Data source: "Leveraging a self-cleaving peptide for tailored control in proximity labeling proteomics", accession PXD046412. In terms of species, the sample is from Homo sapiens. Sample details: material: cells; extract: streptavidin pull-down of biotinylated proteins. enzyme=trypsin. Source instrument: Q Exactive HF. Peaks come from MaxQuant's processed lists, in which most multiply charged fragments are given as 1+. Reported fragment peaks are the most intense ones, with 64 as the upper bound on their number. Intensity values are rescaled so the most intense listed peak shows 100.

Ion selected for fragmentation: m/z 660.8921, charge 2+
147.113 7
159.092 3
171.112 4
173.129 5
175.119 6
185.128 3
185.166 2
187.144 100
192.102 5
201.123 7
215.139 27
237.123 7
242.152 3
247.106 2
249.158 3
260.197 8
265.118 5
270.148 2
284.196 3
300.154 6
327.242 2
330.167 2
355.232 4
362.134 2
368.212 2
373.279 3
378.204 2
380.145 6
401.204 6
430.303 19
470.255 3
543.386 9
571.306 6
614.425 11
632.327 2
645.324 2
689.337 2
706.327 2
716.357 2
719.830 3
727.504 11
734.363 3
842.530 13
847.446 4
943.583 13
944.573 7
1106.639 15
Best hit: TLYTDIAIGLLK
Reliability: confident
Mods: none
Source protein: Probable ATP-dependent RNA helicase DHX35 (DHX35, Q9H5Z1)
Location: 182-193
Neutral mass: 1319.770 Da
Peak assignments:
mz,ion
147.113,y1
260.197,y2
373.279,y3
430.303,y4
543.386,y5
614.425,y6
727.504,y7
842.530,y8
943.583,y9
1106.639,y10
215.139,b2
378.204,b3
187.144,a2
171.112,int IG
185.128,int IA
237.123,int YT-CO
242.152,int AIG
247.106,int YT-H2O
265.118,int YT
284.196,int IGL
300.154,int DIA
330.167,int TDI
355.232,int IAIG
362.134,int YTD-H2O
380.145,int YTD
401.204,int TDIA